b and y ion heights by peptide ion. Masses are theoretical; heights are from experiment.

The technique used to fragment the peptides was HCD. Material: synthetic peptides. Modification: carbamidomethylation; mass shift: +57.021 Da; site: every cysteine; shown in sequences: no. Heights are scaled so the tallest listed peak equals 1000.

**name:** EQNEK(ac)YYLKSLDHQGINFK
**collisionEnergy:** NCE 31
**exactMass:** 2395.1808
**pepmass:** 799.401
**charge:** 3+
147.1128(380) "y(1)"
258.1085(300) "b(2)"
294.1812(190) "y(2)"
408.2242(170) "y(3)"
422.2272(340) "y(7)^2+"
578.3297(480) "y(5)"
579.7988(170) "y(10)^2+"
643.8462(350) "y(11)^2+"
700.3882(400) "y(12)^2+"
781.9199(650) "y(13)^2+"
843.4471(590) "y(7)"
863.4516(1000) "y(14)^2+"
948.5043(650) "y(15)^2+"
958.4741(190) "y(8)"
1013.0256(180) "y(16)^2+"
1070.0471(810) "y(17)^2+"
1158.5902(490) "y(10)"
1286.6852(380) "y(11)"

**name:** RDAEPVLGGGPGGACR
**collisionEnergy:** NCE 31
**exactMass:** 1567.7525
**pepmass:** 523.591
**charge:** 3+
175.1190(60) "y(1)"
285.1375(80) "b(5)^2+"
309.1448(630) "y(6)^2+"
334.6718(40) "b(6)^2+"
335.1496(30) "y(2)"
337.6556(130) "y(7)^2+"
343.1725(30) "b(3)"
366.1663(20) "y(8)^2+"
391.2138(50) "b(7)^2+"
394.6770(50) "y(9)^2+"
406.1867(50) "y(3)"
419.7245(60) "b(8)^2+"
448.2352(10) "b(9)^2+"
451.2191(50) "y(10)^2+"
463.2082(140) "y(4)"
472.2150(450) "b(4)"
520.2296(340) "y(5)"
553.7831(20) "b(12)^2+"
569.2678(140) "b(5)"
617.2824(420) "y(6)"
617.8124(10) "b(14)^2+"
668.3362(1000) "b(6)"
674.3039(130) "y(7)"
731.3253(230) "y(8)"
781.4203(160) "b(7)"
788.3468(640) "y(9)"
838.4418(70) "b(8)"
895.4632(70) "b(9)"
901.4308(160) "y(10)"
952.4847(140) "b(10)"

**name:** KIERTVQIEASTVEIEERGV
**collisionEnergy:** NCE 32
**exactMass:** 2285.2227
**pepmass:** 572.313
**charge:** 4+
175.1077(30) "y(2)"
331.2088(110) "y(3)"
351.6927(100) "y(6)^2+"
428.2560(80) "b(7)^2+"
460.2514(520) "y(4)"
484.7980(140) "b(8)^2+"
549.3193(330) "b(9)^2+"
584.8379(350) "b(10)^2+"
589.2940(1000) "y(5)"
628.3539(220) "b(11)^2+"
678.8777(150) "b(12)^2+"
702.3781(710) "y(6)"
728.4119(90) "b(13)^2+"
792.9332(180) "b(14)^2+"
831.4207(670) "y(7)"
855.5047(90) "b(7)"
968.5887(70) "b(8)"
1097.6313(50) "b(9)"
1168.6685(60) "b(10)"

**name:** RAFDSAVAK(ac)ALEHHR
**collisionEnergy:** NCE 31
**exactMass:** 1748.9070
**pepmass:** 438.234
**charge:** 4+
175.1190(230) "y(1)"
225.1220(80) "y(3)^2+"
228.1455(40) "b(2)"
289.6433(10) "y(4)^2+"
311.5069(30) "y(7)^3+"
312.1779(220) "y(2)"
335.1859(50) "y(8)^3+"
346.1854(50) "y(5)^2+"
368.2087(40) "y(9)^3+"
375.2139(140) "b(3)"
381.7039(170) "y(6)^2+"
449.2368(280) "y(3)"
466.7567(490) "y(7)^2+"
490.2408(560) "b(4)"
502.2752(1000) "y(8)^2+"
551.8094(420) "y(9)^2+"
577.2729(600) "b(5)"
578.2794(430) "y(4)"
587.3280(70) "y(10)^2+"
648.3100(830) "b(6)"
691.3634(370) "y(5)"
747.3784(70) "b(7)"
762.4006(720) "y(6)"
932.5061(80) "y(7)"
1003.5432(40) "y(8)"

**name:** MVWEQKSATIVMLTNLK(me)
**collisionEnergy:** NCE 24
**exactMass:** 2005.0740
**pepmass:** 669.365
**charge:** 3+
231.1162(270) "b(2)"
367.2175(40) "y(6)^2+"
388.2554(60) "y(3)"
416.7517(120) "y(7)^2+"
489.3031(290) "y(4)"
531.2579(130) "b(9)^2+"
587.7999(180) "b(10)^2+"
602.3872(510) "y(5)"
637.3341(260) "b(11)^2+"
730.9289(50) "y(13)^2+"
733.4277(910) "y(6)"
795.4502(140) "y(14)^2+"
832.4961(920) "y(7)"
888.4899(1000) "y(15)^2+"
938.0240(140) "y(16)^2+"
945.5801(60) "y(8)"
960.4608(70) "b(8)"
1061.5084(210) "b(9)"
1174.5925(190) "b(10)"

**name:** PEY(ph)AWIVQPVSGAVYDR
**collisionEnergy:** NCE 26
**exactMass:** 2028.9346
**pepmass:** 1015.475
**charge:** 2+
175.1190(80) "y(1)"
227.1026(30) "b(2)"
290.1459(40) "y(2)"
453.2092(70) "y(3)"
470.1323(300) "b(3)"
541.1694(380) "b(4)"
552.2776(50) "y(4)"
680.3362(70) "y(6)"
727.2487(430) "b(5)"
767.3682(130) "y(7)"
840.3328(410) "b(6)"
939.4012(280) "b(7)"
963.4894(1000) "y(9)"
966.9482(20) "y(16)^2+"
1067.4597(320) "b(8)"
1091.5480(510) "y(10)"
1190.6165(520) "y(11)"
1303.7004(280) "y(12)"
1489.7798(100) "y(13)"
1560.8169(20) "y(14)"

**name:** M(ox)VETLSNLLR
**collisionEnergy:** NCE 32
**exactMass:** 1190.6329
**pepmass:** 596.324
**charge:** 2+
175.1190(120) "y(1)"
247.1111(350) "b(2)"
288.2030(60) "y(2)"
376.1537(230) "b(3)"
401.2871(40) "y(3)"
477.2014(50) "b(4)"
515.3300(90) "y(4)"
602.3621(460) "y(5)"
715.4461(280) "y(6)"
816.4938(620) "y(7)"
945.5364(1000) "y(8)"
1044.6047(110) "y(9)"

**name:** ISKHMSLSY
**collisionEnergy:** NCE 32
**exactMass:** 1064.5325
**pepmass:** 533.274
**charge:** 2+
182.0812(1000) "y(1)"
201.1234(260) "b(2)"
269.1132(920) "y(2)"
342.6785(50) "b(6)^2+"
399.2206(60) "b(7)^2+"
442.7366(200) "b(8)^2+"
466.2773(50) "b(4)"
469.2293(90) "y(4)"
476.7315(180) "y(8)^2+"
597.3177(230) "b(5)"
684.3497(430) "b(6)"
737.3287(100) "y(6)"
797.4338(250) "b(7)"
865.4236(140) "y(7)"
884.4658(170) "b(8)"
952.4557(350) "y(8)"

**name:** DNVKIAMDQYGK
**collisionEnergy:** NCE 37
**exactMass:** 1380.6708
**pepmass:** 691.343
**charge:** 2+
147.1128(180) "y(1)"
204.1343(390) "y(2)"
367.1976(510) "y(3)"
457.2405(570) "b(4)"
495.2562(200) "y(4)"
570.3246(50) "b(5)"
610.2831(300) "y(5)"
741.3236(310) "y(6)"
812.3607(1000) "y(7)"
925.4448(550) "y(8)"

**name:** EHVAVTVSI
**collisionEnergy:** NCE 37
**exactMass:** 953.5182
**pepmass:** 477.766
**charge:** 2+
110.0706(110) "immonium H"
132.1019(770) "y(1)"
219.1339(950) "y(2)"
267.1088(960) "b(2)"
319.1689(10) "b(6)^2+"
366.1772(1000) "b(3)"
437.2143(630) "b(4)"
536.2827(340) "b(5)"
637.3304(220) "b(6)"
736.3988(20) "b(7)"